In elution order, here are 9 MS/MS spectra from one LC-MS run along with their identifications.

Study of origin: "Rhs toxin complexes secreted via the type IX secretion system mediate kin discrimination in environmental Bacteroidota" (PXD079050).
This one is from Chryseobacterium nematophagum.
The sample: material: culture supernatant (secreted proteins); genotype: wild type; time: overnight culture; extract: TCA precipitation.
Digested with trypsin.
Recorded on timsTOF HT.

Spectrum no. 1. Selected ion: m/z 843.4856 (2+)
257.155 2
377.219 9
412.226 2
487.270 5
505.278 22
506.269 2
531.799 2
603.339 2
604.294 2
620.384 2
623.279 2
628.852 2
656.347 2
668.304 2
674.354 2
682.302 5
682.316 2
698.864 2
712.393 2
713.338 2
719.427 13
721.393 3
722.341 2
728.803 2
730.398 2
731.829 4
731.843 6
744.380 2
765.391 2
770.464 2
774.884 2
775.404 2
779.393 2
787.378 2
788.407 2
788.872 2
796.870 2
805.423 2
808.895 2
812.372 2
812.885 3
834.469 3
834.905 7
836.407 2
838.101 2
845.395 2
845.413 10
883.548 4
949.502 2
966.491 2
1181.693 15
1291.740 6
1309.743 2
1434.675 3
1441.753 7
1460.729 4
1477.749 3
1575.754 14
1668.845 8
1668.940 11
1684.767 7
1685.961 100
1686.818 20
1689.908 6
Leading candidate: FTKQPNSPNIVTIVK [strong]
Modifications: none; Chemical formula: C77H128N20O22; Monoisotopic mass: 1684.9512 Da; Bonds covered: 3 of 14; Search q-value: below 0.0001
Ion assignments:
mz,ion
377.219,b3
487.270,b4-H2O
505.278,b4
719.427,y13²⁺
1181.693,y11
1291.740,y12-H2O
1309.743,y12
1685.961,precursor

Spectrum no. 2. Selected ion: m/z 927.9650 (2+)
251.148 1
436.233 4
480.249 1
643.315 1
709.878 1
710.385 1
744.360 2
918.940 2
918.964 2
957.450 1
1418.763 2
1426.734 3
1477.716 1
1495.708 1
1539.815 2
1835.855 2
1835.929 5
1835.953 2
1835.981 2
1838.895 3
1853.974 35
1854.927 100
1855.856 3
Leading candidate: AEDLGGNKINVTYFGEK [strong]
Modifications: none; Chemical formula: C82H127N21O28; Monoisotopic mass: 1853.9159 Da; Bonds covered: 6 of 16; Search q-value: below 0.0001
Ion assignments:
mz,ion
480.249,y4
643.315,y5
744.360,y6
918.964,precursor-H2O²⁺
957.450,y8
1426.734,y13
1539.815,y14
1854.927,precursor

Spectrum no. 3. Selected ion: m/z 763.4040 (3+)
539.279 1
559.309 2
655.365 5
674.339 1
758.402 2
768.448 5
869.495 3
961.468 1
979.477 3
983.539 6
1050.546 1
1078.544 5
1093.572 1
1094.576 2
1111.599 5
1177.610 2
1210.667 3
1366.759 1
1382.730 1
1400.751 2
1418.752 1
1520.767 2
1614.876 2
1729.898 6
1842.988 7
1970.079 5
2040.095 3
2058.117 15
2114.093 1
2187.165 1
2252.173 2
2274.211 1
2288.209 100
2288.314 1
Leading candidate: TESKLDFTGVVQNTITNHKR [very strong]
Modifications: none; Chemical formula: C98H162N30O33; Monoisotopic mass: 2287.1921 Da; Bonds covered: 14 of 19; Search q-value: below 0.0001
Ion assignments:
mz,ion
559.309,b5
655.365,y5
674.339,b6
768.448,y6
869.495,y7
961.468,b9-H2O
979.477,b9
983.539,y8
1050.546,a10
1078.544,b10
1094.576,y9-NH3
1111.599,y9
1177.610,b11
1210.667,y10
1366.759,y12
1520.767,b14
1614.876,y14
1729.898,y15
1842.988,y16
2040.095,y18-H2O
2058.117,y18
2114.093,b19
2187.165,y19
2288.209,precursor

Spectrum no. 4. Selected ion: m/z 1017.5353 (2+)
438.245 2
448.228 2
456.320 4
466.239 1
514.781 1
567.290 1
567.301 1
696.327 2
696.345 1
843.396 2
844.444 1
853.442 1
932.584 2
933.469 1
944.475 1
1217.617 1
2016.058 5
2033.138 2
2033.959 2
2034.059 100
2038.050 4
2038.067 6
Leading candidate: VAASHTEFSGDLYLSPLVK [strong]
Modifications: none; Chemical formula: C93H144N22O29; Monoisotopic mass: 2033.0470 Da; Bonds covered: 8 of 18; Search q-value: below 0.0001
Ion assignments:
mz,ion
438.245,a5
448.228,b5-H2O
456.320,y4
466.239,b5
567.290,b6
696.327,b7
843.396,b8
844.444,y15-H2O²⁺
853.442,y15²⁺
932.584,y8
944.475,b18²⁺
2034.059,precursor

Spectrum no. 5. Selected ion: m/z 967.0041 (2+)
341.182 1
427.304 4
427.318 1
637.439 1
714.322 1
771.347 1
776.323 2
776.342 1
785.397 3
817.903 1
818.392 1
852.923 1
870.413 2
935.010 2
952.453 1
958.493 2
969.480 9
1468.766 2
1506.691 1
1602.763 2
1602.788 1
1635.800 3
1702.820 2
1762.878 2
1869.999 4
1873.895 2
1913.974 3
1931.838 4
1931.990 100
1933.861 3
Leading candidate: GIKKPIEFMIYFM[Oxidation]DGK [strong] or GIKKPIEFM[Oxidation]IYFMDGK [very weak]
Positional isomers that this scan does not fully resolve.
Modifications: oxidation on M13; Chemical formula: C91H141N19O23S2; Monoisotopic mass: 1931.9889 Da; Bonds covered: 5 of 15; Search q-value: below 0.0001
Ion assignments (best match):
mz,ion
427.304,b4
637.439,b6
776.323,y6
817.903,y13²⁺
958.493,precursor-NH3²⁺
1506.691,y12
1762.878,y14

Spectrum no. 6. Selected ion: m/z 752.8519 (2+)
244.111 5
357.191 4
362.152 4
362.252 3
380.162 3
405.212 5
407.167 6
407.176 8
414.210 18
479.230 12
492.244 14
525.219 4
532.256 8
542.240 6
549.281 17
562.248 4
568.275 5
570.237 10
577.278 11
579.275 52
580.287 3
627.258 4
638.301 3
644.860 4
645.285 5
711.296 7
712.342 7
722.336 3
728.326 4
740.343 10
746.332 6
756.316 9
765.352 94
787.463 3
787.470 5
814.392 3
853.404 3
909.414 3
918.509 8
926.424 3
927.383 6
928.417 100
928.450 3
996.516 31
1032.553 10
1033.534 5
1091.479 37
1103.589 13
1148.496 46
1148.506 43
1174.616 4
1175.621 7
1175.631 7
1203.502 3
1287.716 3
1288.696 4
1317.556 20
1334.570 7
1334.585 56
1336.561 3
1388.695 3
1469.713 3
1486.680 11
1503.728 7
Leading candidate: GIWGYYWSSTER [very strong]
Modifications: none; Chemical formula: C71H93N17O20; Monoisotopic mass: 1503.6783 Da; Bonds covered: 8 of 11; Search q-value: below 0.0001
Ion assignments:
mz,ion
244.111,internal WG
357.191,b3
405.212,y3
414.210,b4
492.244,y4
549.281,a5
562.248,y5-NH3
570.237,internal WGYY
577.278,b5
579.275,y5
712.342,a6
722.336,b6-H2O
740.343,b6
765.352,y6
926.424,b7
928.417,y7
1091.479,y8
1148.496,y9
1317.556,y10-NH3
1334.585,y10
Likely co-fragmented peptide: SQIAANMNVNVTLK/2 at m/z 751.91, with y7 787.470, y8 918.509, y9 1032.553, y10 1103.589, y12 1287.716

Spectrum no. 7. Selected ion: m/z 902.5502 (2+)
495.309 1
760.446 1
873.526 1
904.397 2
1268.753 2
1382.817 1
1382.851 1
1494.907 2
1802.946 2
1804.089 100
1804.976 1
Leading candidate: RGAPIPPAILGPQLLYK [strong]
Modifications: none; Chemical formula: C86H142N22O20; Monoisotopic mass: 1803.0771 Da; Bonds covered: 5 of 16; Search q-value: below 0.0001
Ion assignments:
mz,ion
495.309,b5
760.446,b8
873.526,b9
1268.753,b13
1494.907,b15
1804.089,precursor

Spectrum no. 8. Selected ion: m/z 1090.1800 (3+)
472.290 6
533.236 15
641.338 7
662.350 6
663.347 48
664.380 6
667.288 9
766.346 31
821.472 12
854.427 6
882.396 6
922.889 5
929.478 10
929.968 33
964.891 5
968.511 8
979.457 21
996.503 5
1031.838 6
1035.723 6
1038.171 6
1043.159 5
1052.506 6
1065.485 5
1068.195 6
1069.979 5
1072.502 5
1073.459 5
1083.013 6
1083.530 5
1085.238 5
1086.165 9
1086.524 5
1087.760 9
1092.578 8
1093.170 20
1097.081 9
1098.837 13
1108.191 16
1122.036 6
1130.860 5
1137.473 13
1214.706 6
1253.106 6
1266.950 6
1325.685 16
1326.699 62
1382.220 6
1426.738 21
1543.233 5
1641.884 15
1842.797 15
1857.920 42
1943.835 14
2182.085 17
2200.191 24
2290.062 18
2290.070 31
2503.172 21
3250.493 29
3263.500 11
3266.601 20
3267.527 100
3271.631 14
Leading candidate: YEM[Oxidation]QVVNVC[Carbamidomethyl]NGTPGNYTPPYFFTTPTVR [strong]
Modifications: oxidation on M3 and carbamidomethylation on C9; Chemical formula: C147H214N36O45S2; Monoisotopic mass: 3267.5005 Da; Bonds covered: 8 of 27; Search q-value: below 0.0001
Ion assignments:
mz,ion
472.290,y4
533.236,internal PGNYT
663.347,y11²⁺
667.288,b5
766.346,b6
929.478,y16²⁺
968.511,y8
979.457,b8
1325.685,y11
1426.738,y12
1842.797,b16
1857.920,y16
1943.835,b17
2290.062,y20
2503.172,y22

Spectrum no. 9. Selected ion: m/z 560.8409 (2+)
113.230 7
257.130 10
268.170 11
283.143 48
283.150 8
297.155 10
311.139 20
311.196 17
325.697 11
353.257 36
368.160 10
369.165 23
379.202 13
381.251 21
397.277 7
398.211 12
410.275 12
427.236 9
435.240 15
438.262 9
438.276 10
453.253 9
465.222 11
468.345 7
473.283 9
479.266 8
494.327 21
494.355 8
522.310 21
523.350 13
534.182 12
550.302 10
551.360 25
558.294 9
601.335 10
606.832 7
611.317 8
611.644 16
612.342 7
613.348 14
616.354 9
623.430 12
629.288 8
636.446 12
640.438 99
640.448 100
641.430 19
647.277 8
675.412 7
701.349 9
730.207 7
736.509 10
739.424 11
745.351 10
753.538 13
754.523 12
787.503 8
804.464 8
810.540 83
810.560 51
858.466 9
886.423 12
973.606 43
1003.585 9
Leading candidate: FYGLPGLIIK [strong]
Modifications: none; Chemical formula: C57H89N11O12; Monoisotopic mass: 1119.6692 Da; Bonds covered: 4 of 9; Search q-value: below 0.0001
Ion assignments:
mz,ion
283.143,a2
311.139,b2
368.160,b3
381.251,internal LPGL
397.277,internal GLII
640.438,y6
810.540,y8
973.606,y9